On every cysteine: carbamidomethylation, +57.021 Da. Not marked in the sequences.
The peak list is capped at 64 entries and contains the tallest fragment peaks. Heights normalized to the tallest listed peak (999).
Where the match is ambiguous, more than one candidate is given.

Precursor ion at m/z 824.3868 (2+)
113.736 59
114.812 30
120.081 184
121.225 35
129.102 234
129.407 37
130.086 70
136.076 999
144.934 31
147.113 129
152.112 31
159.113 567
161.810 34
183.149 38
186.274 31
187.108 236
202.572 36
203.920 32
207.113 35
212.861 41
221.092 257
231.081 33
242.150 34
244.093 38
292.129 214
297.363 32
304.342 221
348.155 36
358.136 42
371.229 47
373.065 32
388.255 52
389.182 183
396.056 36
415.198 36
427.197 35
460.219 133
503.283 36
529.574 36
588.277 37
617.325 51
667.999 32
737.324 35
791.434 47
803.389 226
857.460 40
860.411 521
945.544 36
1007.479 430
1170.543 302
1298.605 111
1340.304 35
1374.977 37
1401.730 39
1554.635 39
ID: SVYGAYFGGENDQLK, 99%
Modifications: none | Molecular formula: C74H106N18O25 | Monoisotopic mass: 1646.7577 Da | Bond coverage: 10 of 14 | Measured neutral mass: 1646.759 Da
Marked peaks: imm(F) = 120.081, y1-H2O = 129.102, y1-NH3 = 130.086, imm(Y) = 136.076, y1 = 147.113, a2 = 159.113, b2 = 187.108, internal YG = 221.092, internal QL = 242.150, internal EN = 244.093, internal YGA = 292.129, internal NDQ = 358.136, y3-NH3 = 371.229, y3 = 388.255, b4-H2O = 389.182, b5-H2O = 460.219, y4 = 503.283, y5 = 617.325, y7 = 803.389, y8 = 860.411, y9 = 1007.479, y10 = 1170.543, y12 = 1298.605

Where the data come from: Peptides were generated by digestion with trypsin. Source instrument: Q Exactive.